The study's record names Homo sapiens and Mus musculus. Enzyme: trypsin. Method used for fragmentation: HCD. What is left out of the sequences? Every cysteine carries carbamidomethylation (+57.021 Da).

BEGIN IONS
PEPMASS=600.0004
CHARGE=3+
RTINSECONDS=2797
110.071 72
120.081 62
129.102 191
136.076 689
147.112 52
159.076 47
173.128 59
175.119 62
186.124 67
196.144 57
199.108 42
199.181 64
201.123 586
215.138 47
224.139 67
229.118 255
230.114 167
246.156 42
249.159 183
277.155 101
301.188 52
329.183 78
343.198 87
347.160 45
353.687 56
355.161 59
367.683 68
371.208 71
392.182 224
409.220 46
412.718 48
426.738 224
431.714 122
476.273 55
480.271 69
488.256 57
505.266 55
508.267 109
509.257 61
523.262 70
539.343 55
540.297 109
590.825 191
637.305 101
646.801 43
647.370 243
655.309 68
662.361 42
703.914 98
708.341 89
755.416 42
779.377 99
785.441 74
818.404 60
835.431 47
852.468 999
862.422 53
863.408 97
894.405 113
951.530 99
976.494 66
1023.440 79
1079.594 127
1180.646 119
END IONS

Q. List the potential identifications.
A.
1. DLYILTGAVPSEHRVK - very strong, 99%

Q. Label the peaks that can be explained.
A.
| m/z | ion |
|---|---|
| 110.071 | imm H |
| 129.102 | y1-H2O |
| 136.076 | imm Y |
| 147.112 | y1 |
| 159.076 | int TG |
| 201.123 | a2 |
| 215.138 | int LT |
| 229.118 | b2 |
| 230.114 | int TGA |
| 249.159 | int LY-CO |
| 277.155 | int LY |
| 329.183 | int TGAV |
| 343.198 | int LTGA |
| 392.182 | b3 |
| 426.738 | y7 2+ |
| 476.273 | y8 2+ |
| 505.266 | b4 |
| 539.343 | y4 |
| 540.297 | y10 2+ |
| 590.825 | y11 2+ |
| 647.370 | y12 2+ |
| 703.914 | y13 2+ |
| 755.416 | y6 |
| 785.441 | y14 2+ |
| 852.468 | y7 |
| 951.530 | y8 |
| 1079.594 | y10 |
| 1180.646 | y11 |

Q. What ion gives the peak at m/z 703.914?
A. The identity of the m/z 703.914 peak is y13 2+: the last 13 residues (ILTGAVPSEHRVK), charge 2+.